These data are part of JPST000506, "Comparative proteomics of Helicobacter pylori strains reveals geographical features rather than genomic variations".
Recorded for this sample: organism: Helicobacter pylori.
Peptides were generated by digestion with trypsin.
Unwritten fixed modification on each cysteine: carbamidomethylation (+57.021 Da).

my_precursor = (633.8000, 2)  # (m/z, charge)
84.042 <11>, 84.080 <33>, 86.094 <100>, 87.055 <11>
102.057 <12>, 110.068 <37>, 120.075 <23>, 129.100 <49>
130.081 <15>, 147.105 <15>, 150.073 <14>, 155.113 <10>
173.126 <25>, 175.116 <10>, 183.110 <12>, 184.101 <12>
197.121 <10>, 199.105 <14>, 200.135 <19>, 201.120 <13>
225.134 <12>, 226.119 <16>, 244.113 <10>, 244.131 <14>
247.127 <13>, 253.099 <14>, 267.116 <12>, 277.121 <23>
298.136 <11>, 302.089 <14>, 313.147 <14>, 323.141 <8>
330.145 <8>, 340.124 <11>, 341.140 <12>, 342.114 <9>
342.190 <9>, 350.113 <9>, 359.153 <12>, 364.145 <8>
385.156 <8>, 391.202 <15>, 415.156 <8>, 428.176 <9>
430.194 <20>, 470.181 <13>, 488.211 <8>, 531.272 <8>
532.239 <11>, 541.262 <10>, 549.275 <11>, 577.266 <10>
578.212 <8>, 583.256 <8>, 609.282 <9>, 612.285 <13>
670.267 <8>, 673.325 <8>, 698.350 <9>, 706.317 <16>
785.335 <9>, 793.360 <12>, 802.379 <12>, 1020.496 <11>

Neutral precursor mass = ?
1265.585 Da. Working: subtract the proton mass 1.00728 from the m/z, then multiply by 2.

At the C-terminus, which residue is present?
Aspartate (D).

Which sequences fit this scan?
KDDAFESLNLD
Estimated confidence: very strong
Next best: nothing close

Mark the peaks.
84.042 E-18 immonium
84.080 K-17 immonium
86.094 L/I immonium
87.055 N immonium
102.057 E immonium
226.119 b2-18
244.131 b2
247.127 y2
341.140 b3-18
359.153 b3
430.194 b4
549.275 a5
577.266 b5
673.325 y6-17
706.317 b6
793.360 b7
1020.496 b9

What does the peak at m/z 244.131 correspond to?
m/z 244.131 = b2; the first 2 residues (KD), charge 1+.

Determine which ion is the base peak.
The peak at m/z 86.094 is assigned to L/I immonium, which represents the immonium ion of leucine or isoleucine.